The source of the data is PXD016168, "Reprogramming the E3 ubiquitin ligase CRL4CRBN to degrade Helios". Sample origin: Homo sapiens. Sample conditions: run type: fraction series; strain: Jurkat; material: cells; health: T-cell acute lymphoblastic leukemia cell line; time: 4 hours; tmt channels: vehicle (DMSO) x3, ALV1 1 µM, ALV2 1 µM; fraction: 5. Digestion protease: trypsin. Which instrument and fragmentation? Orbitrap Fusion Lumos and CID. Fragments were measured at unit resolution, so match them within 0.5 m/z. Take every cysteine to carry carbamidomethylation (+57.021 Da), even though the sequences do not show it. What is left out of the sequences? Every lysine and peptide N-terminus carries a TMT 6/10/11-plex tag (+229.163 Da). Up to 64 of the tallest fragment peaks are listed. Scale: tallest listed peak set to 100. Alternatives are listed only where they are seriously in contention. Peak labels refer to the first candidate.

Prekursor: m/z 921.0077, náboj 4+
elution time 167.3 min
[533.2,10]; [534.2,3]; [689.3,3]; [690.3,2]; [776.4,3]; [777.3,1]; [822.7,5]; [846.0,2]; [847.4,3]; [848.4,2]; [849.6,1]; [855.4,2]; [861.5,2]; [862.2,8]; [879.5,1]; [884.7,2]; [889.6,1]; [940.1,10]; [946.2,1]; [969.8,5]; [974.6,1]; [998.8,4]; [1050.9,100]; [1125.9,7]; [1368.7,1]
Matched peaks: 533.2 y4+, 689.3 y5+ +R, 776.4 y6+ +S, 847.4 y7+ +A, 861.5 b12++, 534.2 y4+ isotope, 690.3 y5+ isotope, 777.3 y6+ isotope, 848.4 y7+ isotope
Rank 1: VETPLLLVVNGKPQGSSSQAVATVASRPQCE
Confidence in the match: 60%
Competing matches: none
Precursor neutral mass: 3680.002 Da